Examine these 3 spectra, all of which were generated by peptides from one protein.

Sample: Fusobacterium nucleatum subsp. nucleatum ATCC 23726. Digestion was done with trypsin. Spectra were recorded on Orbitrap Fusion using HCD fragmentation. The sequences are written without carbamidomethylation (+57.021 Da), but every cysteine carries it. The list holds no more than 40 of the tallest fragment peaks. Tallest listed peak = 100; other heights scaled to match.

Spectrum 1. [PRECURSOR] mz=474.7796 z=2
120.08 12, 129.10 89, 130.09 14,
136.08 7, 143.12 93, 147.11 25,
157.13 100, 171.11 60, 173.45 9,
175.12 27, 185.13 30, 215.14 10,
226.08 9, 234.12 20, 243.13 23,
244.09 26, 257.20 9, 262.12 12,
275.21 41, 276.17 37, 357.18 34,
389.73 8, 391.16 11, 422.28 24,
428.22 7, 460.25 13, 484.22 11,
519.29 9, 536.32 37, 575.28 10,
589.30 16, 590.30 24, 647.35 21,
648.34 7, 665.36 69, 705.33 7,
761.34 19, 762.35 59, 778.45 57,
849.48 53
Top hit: VAIENFKK
How sure: high
Peak annotations: 120.08 imm. F | 129.10 y1-H2O | 130.09 y1-NH3 | 143.12 a2 | 147.11 y1 | 171.11 b2 | 215.14 internal-IE-CO | 226.08 internal-EN-H2O | 234.12 internal-NF-CO | 243.13 internal-IE | 244.09 internal-EN | 257.20 y2-H2O | 262.12 internal-NF | 275.21 y2 | 276.17 internal-FK | 389.73 y6^2 | 391.16 internal-ENF | 422.28 y3 | 428.22 internal-AIEN | 519.29 y4-NH3 | 536.32 y4 | 647.35 y5-H2O | 665.36 y5 | 778.45 y6 | 849.48 y7
Likely co-fragmented peptide: ALGDEGLDR/2 at m/z 473.24, with 175.12 y1 | 185.13 b2 | 357.18 b4 | 460.25 y4 | 589.30 y5 | 761.34 y7

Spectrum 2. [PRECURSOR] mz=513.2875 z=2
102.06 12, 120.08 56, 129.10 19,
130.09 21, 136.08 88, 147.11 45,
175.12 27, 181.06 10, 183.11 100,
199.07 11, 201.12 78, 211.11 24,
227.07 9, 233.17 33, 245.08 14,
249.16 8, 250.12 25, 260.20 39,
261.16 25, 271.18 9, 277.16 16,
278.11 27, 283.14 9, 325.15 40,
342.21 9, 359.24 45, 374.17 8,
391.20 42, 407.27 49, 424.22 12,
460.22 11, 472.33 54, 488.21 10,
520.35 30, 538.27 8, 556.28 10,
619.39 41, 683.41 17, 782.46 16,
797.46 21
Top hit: EVNYLFLK
How sure: high
Peak annotations: 102.06 a1 | 120.08 imm. F | 129.10 y1-H2O | 130.09 y1-NH3 | 136.08 imm. Y | 147.11 y1 | 201.12 a2 | 211.11 b2-H2O | 233.17 internal-LF-CO | 249.16 internal-YL-CO | 250.12 internal-NY-CO | 260.20 y2 | 261.16 internal-LF | 277.16 internal-YL | 278.11 internal-NY | 325.15 b3-H2O | 342.21 y5^2 | 391.20 internal-NYL | 407.27 y3 | 424.22 internal-YLF | 488.21 b4-H2O | 520.35 y4 | 538.27 internal-NYLF | 683.41 y5 | 797.46 y6
Likely co-fragmented peptide: EDYFIALR/2 at m/z 513.77, with 175.12 y1 | 245.08 b2 | 359.24 y3 | 472.33 y4 | 619.39 y5 | 782.46 y6

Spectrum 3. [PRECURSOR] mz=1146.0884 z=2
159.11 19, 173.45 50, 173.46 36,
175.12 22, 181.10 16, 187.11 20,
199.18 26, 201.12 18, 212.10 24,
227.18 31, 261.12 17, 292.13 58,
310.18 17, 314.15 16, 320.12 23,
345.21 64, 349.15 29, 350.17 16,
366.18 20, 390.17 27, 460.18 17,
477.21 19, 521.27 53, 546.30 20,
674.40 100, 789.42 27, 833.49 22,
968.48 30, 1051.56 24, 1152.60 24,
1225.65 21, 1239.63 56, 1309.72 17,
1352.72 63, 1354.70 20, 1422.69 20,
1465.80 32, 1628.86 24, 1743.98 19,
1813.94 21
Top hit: SVYQGQYILSTYVDGSLNRK
How sure: high
Peak annotations: 159.11 a2 | 187.11 b2 | 314.15 internal-QGQ | 349.15 internal-YQG | 350.17 b3 | 477.21 internal-YQGQ | 674.40 y6 | 789.42 y7 | 1051.56 y9 | 1152.60 y10 | 1239.63 y11 | 1352.72 y12 | 1465.80 y13 | 1628.86 y14 | 1813.94 y16

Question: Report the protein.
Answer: Lipoprotein (HMPREF0397_1166, D5RD81).

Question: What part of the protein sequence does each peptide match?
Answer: SVYQGQYILSTYVDGSLNRK (135-154), EVNYLFLK (204-211), VAIENFKK (351-358).

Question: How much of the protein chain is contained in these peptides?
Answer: 36 of 417 residues covered (9%).